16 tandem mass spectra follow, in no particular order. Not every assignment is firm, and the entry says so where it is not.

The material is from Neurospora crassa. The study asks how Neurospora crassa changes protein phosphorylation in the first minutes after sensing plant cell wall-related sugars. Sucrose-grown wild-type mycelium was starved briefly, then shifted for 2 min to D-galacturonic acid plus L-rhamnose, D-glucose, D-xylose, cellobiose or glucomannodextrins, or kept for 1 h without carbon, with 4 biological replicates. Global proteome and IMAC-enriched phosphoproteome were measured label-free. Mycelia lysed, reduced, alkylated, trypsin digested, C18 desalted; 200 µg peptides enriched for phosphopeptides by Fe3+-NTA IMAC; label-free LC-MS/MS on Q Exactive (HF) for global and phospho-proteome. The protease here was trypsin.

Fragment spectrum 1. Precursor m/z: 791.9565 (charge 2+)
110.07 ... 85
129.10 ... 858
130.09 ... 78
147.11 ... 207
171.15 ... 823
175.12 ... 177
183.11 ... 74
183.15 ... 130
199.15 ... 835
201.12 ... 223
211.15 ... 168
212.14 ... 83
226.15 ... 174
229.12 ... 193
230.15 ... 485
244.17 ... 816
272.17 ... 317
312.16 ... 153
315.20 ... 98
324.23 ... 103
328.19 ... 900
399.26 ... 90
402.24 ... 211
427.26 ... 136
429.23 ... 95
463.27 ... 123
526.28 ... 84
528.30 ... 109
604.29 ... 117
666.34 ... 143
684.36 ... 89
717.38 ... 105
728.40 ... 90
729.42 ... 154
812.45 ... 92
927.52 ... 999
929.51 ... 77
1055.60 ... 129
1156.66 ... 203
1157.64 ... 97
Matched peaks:
* 129.10 = y1-H2O
* 130.09 = y1-NH3
* 147.11 = y1
* 171.15 = a2
* 183.11 = internal VT-H2O
* 183.15 = internal PI-CO
* 199.15 = b2
* 201.12 = internal VT
* 211.15 = internal PI
* 212.14 = internal TK-H2O
* 226.15 = y2-H2O
* 229.12 = internal VE
* 230.15 = internal TK
* 244.17 = y2
* 315.20 = y3
* 324.23 = internal PII
* 328.19 = b3
* 399.26 = a4
* 402.24 = y4
* 427.26 = b4
* 429.23 = internal VEVT
* 526.28 = internal PIISD
* 528.30 = b5
* 604.29 = y6
* 717.38 = y7
* 812.45 = y8-H2O
* 927.52 = y9
* 1055.60 = y10
* 1156.66 = y11
Suggested sequence: VVEVTKPIISDSAPK (very strong)

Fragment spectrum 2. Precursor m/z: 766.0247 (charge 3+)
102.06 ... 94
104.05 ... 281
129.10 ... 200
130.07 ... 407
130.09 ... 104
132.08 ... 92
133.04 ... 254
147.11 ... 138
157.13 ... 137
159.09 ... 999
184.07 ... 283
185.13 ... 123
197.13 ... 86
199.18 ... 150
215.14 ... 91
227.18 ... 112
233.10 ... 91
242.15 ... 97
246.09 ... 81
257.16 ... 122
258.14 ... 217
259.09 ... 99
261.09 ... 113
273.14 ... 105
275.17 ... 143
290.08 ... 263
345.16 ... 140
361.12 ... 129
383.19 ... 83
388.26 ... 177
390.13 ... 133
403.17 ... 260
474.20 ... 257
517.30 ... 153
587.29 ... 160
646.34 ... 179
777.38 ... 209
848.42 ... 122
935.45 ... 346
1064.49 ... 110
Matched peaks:
* 102.06 = E immonium
* 104.05 = M immonium
* 129.10 = y1-H2O
* 130.09 = y1-NH3
* 133.04 = C(cam) immonium
* 147.11 = y1
* 157.13 = a2
* 159.09 = W immonium
* 185.13 = b2
* 197.13 = internal LT-H2O
* 199.18 = internal IL-CO
* 215.14 = internal LT
* 227.18 = internal IL
* 233.10 = internal TM
* 242.15 = internal LQ
* 246.09 = internal MN
* 257.16 = y2-H2O
* 258.14 = y2-NH3
* 259.09 = internal EE
* 261.09 = internal ME
* 275.17 = y2
* 290.08 = internal C(cam)E
* 345.16 = b3
* 361.12 = internal AC(cam)E
* 388.26 = y3
* 390.13 = internal MEE
* 403.17 = internal C(cam)EI
* 474.20 = b4
* 517.30 = y4
* 587.29 = b5
* 646.34 = y5
* 777.38 = y6
* 848.42 = y7
* 935.45 = y8
* 1064.49 = y9
Suggested sequence: LAC(cam)EILTMNWESAMEELQK (very strong)

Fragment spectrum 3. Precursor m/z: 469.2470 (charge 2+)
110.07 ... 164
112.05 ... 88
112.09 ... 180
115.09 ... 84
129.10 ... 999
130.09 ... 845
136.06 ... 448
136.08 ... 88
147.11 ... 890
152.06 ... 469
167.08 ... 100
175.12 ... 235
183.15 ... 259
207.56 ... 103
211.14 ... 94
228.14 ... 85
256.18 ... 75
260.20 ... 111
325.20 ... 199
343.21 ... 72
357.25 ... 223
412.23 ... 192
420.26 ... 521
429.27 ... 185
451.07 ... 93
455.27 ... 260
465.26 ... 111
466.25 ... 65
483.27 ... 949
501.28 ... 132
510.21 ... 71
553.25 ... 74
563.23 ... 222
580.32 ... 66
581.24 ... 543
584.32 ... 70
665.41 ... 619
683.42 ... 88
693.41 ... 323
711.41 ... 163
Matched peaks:
* 112.09 = R-NH3 immonium
* 129.10 = y1-H2O
* 130.09 = y1-NH3
* 147.11 = y1
* 183.15 = internal PL-CO
* 211.14 = internal PL
* 256.18 = b2
* 260.20 = y2
* 325.20 = b3-H2O
* 343.21 = b3
* 357.25 = y3
* 412.23 = b4-H3PO4
* 420.26 = p-H3PO4^2
* 483.27 = b5-H3PO4
* 510.21 = b4
* 553.25 = a5
* 563.23 = b5-H2O
* 580.32 = b6-H3PO4
* 581.24 = b5
* 693.41 = b7-H3PO4
Suggested sequence: RVSS(ph)APLK (weak) or RVS(ph)SAPLK (weak)
Too few site-determining ions to place the modification firmly.

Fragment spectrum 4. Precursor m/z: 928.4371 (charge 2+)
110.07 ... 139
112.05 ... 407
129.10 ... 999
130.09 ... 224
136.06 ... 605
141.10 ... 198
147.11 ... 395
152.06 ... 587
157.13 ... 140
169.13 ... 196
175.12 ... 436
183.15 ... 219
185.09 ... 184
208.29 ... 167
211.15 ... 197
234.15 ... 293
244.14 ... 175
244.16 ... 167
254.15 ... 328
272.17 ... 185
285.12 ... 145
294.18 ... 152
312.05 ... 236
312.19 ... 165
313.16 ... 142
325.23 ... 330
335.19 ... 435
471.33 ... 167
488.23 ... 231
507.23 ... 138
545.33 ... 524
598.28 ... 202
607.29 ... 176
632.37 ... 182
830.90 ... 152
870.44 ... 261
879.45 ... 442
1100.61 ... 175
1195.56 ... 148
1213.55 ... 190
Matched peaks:
* 110.07 = H immonium
* 129.10 = y1-H2O
* 130.09 = y1-NH3
* 147.11 = y1
* 234.15 = y2
* 244.14 = b2
* 294.18 = internal PLT-H2O
* 312.19 = internal PLT
* 313.16 = b3-H2O
* 335.19 = y3
* 507.23 = b9-H3PO4^2
* 545.33 = y5
* 607.29 = b11-H3PO4^2
* 879.45 = p-H3PO4^2
Suggested sequence: RSSYHQS(ph)QGLSPLTSK (weak) or RSS(ph)YHQSQGLSPLTSK (very weak) or RS(ph)SYHQSQGLSPLTSK (very weak)
Too few site-determining ions to place the modification firmly.

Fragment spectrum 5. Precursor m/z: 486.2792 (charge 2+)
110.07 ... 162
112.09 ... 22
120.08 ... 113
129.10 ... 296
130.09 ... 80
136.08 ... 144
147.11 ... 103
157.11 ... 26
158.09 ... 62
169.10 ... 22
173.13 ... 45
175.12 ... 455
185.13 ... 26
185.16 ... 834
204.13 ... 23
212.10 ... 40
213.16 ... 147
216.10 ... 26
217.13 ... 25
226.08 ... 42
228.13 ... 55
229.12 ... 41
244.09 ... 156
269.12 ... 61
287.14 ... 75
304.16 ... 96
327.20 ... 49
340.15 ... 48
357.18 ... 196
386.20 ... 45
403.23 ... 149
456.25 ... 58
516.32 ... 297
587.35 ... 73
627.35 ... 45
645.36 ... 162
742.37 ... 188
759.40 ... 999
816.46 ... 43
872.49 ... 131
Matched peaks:
* 112.09 = R-NH3 immonium
* 157.11 = y1-H2O
* 158.09 = y1-NH3
* 175.12 = y1
* 185.16 = a2
* 213.16 = b2
* 216.10 = internal NE-CO
* 226.08 = internal NE-H2O
* 228.13 = internal IN
* 229.12 = internal VE
* 244.09 = internal NE
* 287.14 = y2-NH3
* 304.16 = y2
* 327.20 = b3
* 357.18 = internal INE
* 386.20 = y3-NH3
* 403.23 = y3
* 456.25 = b4
* 516.32 = y4
* 627.35 = y5-H2O
* 645.36 = y5
* 742.37 = y6-NH3
* 759.40 = y6
* 872.49 = y7
Suggested sequence: VINELVER (very strong)

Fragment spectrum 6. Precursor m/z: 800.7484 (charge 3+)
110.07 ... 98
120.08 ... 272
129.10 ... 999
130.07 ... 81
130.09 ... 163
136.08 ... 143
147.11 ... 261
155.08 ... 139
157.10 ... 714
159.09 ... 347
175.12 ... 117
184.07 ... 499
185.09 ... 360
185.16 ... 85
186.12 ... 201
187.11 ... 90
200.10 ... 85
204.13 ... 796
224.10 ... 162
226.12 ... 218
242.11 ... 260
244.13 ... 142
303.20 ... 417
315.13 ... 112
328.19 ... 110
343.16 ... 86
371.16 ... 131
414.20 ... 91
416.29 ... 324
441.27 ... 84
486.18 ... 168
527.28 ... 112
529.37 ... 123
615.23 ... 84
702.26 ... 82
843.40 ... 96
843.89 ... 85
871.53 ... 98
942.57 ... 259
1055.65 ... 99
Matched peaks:
* 129.10 = y1-H2O
* 130.09 = y1-NH3
* 147.11 = y1
* 155.08 = internal PG
* 157.10 = a2
* 159.09 = W immonium
* 185.09 = b2
* 186.12 = y2-H2O
* 187.11 = y2-NH3
* 200.10 = internal AQ
* 204.13 = y2
* 224.10 = b3-H2O
* 242.11 = b3
* 244.13 = internal DK
* 303.20 = y3
* 315.13 = internal AQD
* 328.19 = internal DVI
* 343.16 = internal QDV
* 371.16 = internal PGSE
* 414.20 = internal AQDV
* 416.29 = y4
* 441.27 = internal DVIL
* 486.18 = internal PGSED
* 529.37 = y5
* 615.23 = internal PGSEDE
* 702.26 = b7
* 871.53 = y8
* 942.57 = y9
* 1055.65 = y10
Suggested sequence: SPGSEDELTWDKIAQDVILVGK (very strong)

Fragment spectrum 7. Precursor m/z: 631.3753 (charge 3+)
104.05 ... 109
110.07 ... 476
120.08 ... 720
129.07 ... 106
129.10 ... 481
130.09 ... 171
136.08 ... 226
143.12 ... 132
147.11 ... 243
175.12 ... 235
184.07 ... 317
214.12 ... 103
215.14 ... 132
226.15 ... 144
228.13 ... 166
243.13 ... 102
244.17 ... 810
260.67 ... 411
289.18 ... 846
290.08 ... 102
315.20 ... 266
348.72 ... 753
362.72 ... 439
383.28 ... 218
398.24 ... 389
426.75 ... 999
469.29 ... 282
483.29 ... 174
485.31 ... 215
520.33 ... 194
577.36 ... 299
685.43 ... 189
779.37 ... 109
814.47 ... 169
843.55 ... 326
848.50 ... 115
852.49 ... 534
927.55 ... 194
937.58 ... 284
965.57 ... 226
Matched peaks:
* 110.07 = H immonium
* 120.08 = F immonium
* 129.07 = internal AG
* 129.10 = y1-H2O
* 130.09 = y1-NH3
* 147.11 = y1
* 215.14 = internal LE-CO
* 226.15 = y2-H2O
* 243.13 = internal LE
* 244.17 = y2
* 260.67 = b4^2
* 289.18 = b5^2
* 315.20 = y3
* 362.72 = b6^2
* 383.28 = b3
* 398.24 = b7^2
* 426.75 = b8^2
* 483.29 = b9^2
* 485.31 = y5
* 520.33 = b4
* 577.36 = b5
* 685.43 = y7
* 814.47 = y8
* 852.49 = b8
* 927.55 = y9
* 937.58 = a9
* 965.57 = b9
Suggested sequence: RILHGFAGILETVGLAPK (very strong)

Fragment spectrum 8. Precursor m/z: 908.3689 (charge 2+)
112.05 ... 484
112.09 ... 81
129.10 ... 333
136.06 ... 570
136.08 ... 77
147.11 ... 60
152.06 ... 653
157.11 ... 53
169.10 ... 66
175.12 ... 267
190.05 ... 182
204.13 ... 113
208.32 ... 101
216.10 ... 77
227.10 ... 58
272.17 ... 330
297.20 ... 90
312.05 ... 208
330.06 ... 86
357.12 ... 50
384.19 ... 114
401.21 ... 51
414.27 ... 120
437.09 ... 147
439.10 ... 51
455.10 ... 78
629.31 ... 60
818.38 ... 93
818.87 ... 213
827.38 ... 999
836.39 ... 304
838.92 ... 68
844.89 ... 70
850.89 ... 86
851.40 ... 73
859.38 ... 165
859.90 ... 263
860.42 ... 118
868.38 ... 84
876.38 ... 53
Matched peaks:
* 112.09 = R-NH3 immonium
* 157.11 = y1-H2O
* 175.12 = y1
* 384.19 = y3-NH3
* 401.21 = y3
* 629.31 = y5
* 859.38 = p-H3PO4^2
Suggested sequence: RM(ox)NSQS(ph)QQMPMPER (very weak) or RM(ox)NS(ph)QSQQMPMPER (very weak)
Too few site-determining ions to place the modification firmly.

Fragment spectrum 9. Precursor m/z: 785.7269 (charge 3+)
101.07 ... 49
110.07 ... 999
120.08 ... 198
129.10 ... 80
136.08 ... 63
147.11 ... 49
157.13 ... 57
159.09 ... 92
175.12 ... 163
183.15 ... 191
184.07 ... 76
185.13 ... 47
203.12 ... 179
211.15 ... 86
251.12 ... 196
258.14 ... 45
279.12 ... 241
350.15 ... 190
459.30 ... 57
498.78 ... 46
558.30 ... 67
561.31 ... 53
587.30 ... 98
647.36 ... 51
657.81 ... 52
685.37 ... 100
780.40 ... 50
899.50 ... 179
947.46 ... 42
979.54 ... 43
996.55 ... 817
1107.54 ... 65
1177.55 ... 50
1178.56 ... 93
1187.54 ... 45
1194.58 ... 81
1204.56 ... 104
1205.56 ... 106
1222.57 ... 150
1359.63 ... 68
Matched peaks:
* 101.07 = a1
* 110.07 = H immonium
* 120.08 = F immonium
* 136.08 = Y immonium
* 175.12 = y1
* 183.15 = internal PL-CO
* 211.15 = internal PL
* 498.78 = y8^2
* 558.30 = y9-H2O^2
* 685.37 = y5
* 899.50 = y7
* 947.46 = b8
* 996.55 = y8
* 1194.58 = a11
* 1204.56 = b11-H2O
* 1205.56 = b11-NH3
* 1222.57 = b11
* 1359.63 = b12
Suggested sequence: QSFAERVESSTHPLTSYLFR (strong)

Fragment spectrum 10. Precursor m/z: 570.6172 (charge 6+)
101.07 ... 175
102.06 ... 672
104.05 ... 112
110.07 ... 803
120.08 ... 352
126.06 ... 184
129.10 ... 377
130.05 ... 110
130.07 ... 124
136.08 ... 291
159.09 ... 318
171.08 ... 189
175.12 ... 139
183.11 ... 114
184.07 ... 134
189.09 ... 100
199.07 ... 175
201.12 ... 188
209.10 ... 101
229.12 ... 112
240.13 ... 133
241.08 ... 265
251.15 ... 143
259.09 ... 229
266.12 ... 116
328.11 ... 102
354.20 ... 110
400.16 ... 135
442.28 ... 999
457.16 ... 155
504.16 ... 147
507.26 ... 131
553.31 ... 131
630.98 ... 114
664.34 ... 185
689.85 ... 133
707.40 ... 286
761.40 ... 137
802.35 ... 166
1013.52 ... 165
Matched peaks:
* 101.07 = Q immonium
* 102.06 = a1
* 110.07 = H immonium
* 120.08 = F immonium
* 136.08 = Y immonium
* 175.12 = y1
* 189.09 = a2
* 199.07 = b2-H2O
* 201.12 = internal EV-CO
* 209.10 = internal HA
* 229.12 = internal EV
* 241.08 = internal EE-H2O
* 251.15 = internal HL
* 259.09 = internal EE
* 266.12 = internal QH
* 328.11 = b3-H2O
* 354.20 = y6^2
* 400.16 = internal FDH
* 442.28 = y4
* 457.16 = b4-H2O
* 553.31 = y5-NH3
* 630.98 = y16^3
* 689.85 = y12^2
* 707.40 = y6
Suggested sequence: ESEEVEKQLEEVVFDHLHATAYQHQPLGR (weak)

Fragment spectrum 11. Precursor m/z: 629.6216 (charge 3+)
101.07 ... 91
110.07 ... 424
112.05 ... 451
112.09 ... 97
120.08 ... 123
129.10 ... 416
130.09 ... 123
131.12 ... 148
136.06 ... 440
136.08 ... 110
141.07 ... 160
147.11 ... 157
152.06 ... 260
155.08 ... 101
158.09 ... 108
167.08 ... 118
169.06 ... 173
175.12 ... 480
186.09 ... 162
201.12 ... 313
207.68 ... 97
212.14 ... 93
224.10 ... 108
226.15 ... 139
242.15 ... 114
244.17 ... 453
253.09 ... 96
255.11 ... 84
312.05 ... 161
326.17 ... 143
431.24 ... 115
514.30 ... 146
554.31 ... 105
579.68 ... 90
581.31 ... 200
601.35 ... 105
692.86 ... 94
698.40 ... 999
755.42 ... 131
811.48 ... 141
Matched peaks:
* 101.07 = Q immonium
* 110.07 = H immonium
* 112.09 = R-NH3 immonium
* 158.09 = a2
* 169.06 = b2-NH3
* 175.12 = y1
* 186.09 = b2
* 242.15 = internal IGA
* 431.24 = y4
* 601.35 = y6
* 698.40 = y7
* 811.48 = y8
Suggested sequence: ANGGSSS(ph)PSNHLPGIGAQR (weak) or ANGGSS(ph)SPSNHLPGIGAQR (very weak) or ANGGS(ph)SSPSNHLPGIGAQR (very weak) or ANGGSSSPS(ph)NHLPGIGAQR (very weak)
Too few site-determining ions to place the modification firmly.

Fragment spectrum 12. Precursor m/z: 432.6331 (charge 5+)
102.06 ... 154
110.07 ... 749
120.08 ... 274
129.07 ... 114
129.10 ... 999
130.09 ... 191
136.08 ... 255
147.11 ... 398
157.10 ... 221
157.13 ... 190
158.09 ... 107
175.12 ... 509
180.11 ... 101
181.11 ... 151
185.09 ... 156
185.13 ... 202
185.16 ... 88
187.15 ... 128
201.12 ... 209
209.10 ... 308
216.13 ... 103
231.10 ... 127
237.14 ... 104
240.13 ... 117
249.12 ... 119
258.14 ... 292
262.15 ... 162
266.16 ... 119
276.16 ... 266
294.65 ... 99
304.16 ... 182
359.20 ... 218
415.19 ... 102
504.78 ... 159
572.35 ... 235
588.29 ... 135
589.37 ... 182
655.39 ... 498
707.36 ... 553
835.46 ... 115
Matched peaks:
* 102.06 = E immonium
* 110.07 = H immonium
* 136.08 = Y immonium
* 158.09 = y1-NH3
* 175.12 = y1
* 180.11 = y3^2
* 201.12 = a2
* 262.15 = y2
* 359.20 = y3
* 707.36 = y6
* 835.46 = y7
Suggested sequence: VEEPSKYGVVVHKPNHPSR (strong)

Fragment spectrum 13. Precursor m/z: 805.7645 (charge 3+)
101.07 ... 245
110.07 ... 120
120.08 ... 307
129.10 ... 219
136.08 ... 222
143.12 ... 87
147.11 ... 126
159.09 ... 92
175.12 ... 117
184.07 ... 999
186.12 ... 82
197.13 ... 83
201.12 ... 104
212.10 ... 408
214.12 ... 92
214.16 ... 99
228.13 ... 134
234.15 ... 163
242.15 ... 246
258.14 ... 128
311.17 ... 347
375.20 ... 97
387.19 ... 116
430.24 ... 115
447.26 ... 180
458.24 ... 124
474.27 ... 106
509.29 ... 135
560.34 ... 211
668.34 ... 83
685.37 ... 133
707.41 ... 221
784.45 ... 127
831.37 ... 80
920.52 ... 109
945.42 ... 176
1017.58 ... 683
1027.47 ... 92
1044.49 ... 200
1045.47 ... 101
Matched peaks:
* 101.07 = Q immonium
* 120.08 = F immonium
* 129.10 = y1-H2O
* 147.11 = y1
* 186.12 = internal NV-CO
* 212.10 = internal PN
* 214.12 = internal NV
* 214.16 = internal LQ-CO
* 228.13 = internal LN
* 234.15 = y2
* 242.15 = internal LQ
* 258.14 = b3
* 311.17 = internal PNV
* 375.20 = internal FLN
* 387.19 = b4
* 447.26 = y4
* 458.24 = internal PNVF
* 474.27 = internal NVFL
* 509.29 = y9^2
* 560.34 = y5
* 685.37 = internal PNVFLN
* 707.41 = y6
* 784.45 = y14-NH3^2
* 831.37 = b8
* 920.52 = y8
* 945.42 = b9
* 1017.58 = y9
* 1027.47 = b10-NH3
* 1044.49 = b10
Suggested sequence: SGIETDLDNVLQIPNVFLNVSK (very strong)

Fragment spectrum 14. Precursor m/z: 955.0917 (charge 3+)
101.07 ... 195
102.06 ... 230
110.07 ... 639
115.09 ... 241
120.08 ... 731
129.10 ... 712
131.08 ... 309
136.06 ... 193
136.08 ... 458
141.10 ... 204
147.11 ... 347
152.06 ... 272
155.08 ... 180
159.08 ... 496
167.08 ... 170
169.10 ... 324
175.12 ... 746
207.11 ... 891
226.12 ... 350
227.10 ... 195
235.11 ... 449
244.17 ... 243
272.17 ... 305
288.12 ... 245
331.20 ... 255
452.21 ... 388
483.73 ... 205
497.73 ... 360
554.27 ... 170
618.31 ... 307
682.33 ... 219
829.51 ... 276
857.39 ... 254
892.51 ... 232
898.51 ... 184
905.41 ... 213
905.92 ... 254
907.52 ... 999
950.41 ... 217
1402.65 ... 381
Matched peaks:
* 101.07 = Q immonium
* 102.06 = E immonium
* 110.07 = H immonium
* 175.12 = y1
* 497.73 = b10-H3PO4^2
* 554.27 = b11-H3PO4^2
* 618.31 = b12-H3PO4^2
* 682.33 = b13-H3PO4^2
* 857.39 = b9-H3PO4
* 950.41 = y8
* 1402.65 = y12
Suggested sequence: S(ph)RGPSTASMHIQQPQQVAEEETSER (moderate) or SRGPSTAS(ph)MHIQQPQQVAEEETSER (very weak) or SRGPS(ph)TASMHIQQPQQVAEEETSER (very weak) or SRGPST(ph)ASMHIQQPQQVAEEETSER (very weak)
Too few site-determining ions to place the modification firmly.

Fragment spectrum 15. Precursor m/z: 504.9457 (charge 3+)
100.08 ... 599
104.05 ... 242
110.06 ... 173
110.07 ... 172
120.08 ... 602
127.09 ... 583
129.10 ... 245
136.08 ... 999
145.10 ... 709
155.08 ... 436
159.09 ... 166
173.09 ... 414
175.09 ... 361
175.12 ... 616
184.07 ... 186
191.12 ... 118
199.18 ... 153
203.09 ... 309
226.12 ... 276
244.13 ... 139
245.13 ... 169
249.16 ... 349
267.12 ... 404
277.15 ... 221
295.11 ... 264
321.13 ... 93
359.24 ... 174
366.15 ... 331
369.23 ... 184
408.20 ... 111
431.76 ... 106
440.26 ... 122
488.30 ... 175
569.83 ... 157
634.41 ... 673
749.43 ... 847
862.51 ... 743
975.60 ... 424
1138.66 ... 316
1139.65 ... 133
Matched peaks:
* 104.05 = M immonium
* 120.08 = F immonium
* 136.08 = Y immonium
* 145.10 = a2
* 155.08 = b2-H2O
* 173.09 = b2
* 175.09 = internal AM-CO
* 175.12 = y1
* 203.09 = internal AM
* 226.12 = b3-H2O
* 244.13 = b3
* 249.16 = internal YL-CO
* 267.12 = internal MY-CO
* 277.15 = internal YL
* 295.11 = internal MY
* 359.24 = y3
* 366.15 = internal AMY
* 408.20 = internal MYL
* 431.76 = y7^2
* 488.30 = y8^2
* 569.83 = y9^2
* 634.41 = y5
* 749.43 = y6
* 862.51 = y7
* 975.60 = y8
* 1138.66 = y9
Suggested sequence: ATAMYLIDKFALR (very strong)

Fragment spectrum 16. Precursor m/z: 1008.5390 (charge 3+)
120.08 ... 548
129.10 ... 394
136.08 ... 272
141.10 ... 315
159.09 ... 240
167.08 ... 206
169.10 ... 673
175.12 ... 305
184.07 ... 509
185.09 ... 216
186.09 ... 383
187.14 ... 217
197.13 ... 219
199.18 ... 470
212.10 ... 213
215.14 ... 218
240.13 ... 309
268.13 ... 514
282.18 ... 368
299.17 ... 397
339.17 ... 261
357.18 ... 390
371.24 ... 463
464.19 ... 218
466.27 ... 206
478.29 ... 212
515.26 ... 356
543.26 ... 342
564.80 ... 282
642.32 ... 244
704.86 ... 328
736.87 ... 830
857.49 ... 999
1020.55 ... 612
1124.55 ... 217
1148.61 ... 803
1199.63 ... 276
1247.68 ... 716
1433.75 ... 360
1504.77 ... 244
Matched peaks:
* 120.08 = F immonium
* 129.10 = y1-H2O
* 212.10 = y3^2
* 736.87 = y13^2
* 1199.63 = b12
Suggested sequence: LVGNNALEFVAAPALAPPTAVVDQELM(ox)EK (weak)